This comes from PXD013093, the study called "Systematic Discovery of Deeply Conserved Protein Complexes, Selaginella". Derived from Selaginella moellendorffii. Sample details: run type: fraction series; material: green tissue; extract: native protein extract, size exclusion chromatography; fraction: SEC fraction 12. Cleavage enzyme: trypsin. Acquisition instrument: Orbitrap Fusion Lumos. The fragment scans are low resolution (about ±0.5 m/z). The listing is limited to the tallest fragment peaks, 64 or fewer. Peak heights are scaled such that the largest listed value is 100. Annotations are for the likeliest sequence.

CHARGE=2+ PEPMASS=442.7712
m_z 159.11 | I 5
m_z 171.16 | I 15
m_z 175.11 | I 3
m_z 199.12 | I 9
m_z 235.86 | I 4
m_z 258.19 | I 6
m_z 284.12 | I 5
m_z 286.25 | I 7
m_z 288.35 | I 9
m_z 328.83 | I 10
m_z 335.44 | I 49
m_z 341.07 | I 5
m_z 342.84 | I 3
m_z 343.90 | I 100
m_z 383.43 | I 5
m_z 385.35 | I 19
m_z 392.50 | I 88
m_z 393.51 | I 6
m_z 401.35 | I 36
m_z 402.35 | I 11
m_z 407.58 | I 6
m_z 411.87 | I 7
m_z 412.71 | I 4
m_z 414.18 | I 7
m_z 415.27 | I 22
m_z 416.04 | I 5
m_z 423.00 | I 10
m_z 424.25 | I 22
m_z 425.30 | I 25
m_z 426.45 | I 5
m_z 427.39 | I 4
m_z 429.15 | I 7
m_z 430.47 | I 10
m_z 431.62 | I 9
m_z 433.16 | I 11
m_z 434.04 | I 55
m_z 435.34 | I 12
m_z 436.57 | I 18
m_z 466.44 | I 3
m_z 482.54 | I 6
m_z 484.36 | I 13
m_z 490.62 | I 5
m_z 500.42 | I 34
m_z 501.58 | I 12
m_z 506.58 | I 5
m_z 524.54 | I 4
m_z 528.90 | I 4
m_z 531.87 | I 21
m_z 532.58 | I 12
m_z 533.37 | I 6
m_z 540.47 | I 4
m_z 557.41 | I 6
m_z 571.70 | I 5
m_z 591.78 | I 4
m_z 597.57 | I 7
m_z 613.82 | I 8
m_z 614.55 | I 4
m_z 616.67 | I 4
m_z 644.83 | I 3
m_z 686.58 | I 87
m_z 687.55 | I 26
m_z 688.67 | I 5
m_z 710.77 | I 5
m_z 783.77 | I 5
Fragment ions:
y(2)+ +LR 288.35
y(3)+ +L 401.35
y(4)+ +V 500.42
y(5)+ +W 686.58
y(5)++ 343.90
y(6)++ +P 392.50
b(2)+ +TP 199.12
b(3)+ +W 385.35
b(4)+ +V 484.36
b(5)+ +L 597.57
b(4)-H2O+ 466.44
a(2)+ 171.16
p-H2O++ 434.04
imm W 159.11
y(3)+ isotope 402.35
y(4)+ isotope 501.58
y(5)+ isotope 687.55
Best match: TPWVLLR
Assignment confidence: 0.99
Mods: none | Precursor error: -0.1 ppm | Intensity explained: 57% | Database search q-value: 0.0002 | Precursor neutral mass: 883.528 Da | Order not fixed by the main ion series: L6-R7